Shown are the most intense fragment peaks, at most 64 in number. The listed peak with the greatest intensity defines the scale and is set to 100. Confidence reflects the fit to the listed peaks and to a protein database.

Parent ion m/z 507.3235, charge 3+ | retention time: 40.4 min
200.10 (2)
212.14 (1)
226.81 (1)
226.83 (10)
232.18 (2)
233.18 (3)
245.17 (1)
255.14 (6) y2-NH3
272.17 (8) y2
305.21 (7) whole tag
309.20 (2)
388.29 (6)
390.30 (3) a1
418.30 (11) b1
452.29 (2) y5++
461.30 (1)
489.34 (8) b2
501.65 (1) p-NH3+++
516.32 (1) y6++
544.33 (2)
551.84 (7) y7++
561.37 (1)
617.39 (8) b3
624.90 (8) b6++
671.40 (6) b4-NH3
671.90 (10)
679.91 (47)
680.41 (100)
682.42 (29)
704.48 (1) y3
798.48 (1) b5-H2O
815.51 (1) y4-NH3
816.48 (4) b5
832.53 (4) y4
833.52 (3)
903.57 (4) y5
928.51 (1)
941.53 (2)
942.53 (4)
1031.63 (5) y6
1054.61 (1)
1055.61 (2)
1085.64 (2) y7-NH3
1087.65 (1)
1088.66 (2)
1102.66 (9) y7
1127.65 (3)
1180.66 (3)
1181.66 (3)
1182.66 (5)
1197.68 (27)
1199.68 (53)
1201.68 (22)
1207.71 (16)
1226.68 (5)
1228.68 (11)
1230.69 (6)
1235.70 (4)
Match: (tmtpro)-LAQAQK(tmtpro)PR
Match confidence: 99%
Next best: nothing close
Theoretical neutral mass: 1518.9491 Da
Intensity explained: 22%
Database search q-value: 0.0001
Stretches of unproven order: P7-R8

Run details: Protein digestion was performed with trypsin. Note that the instrument was Orbitrap Fusion Lumos.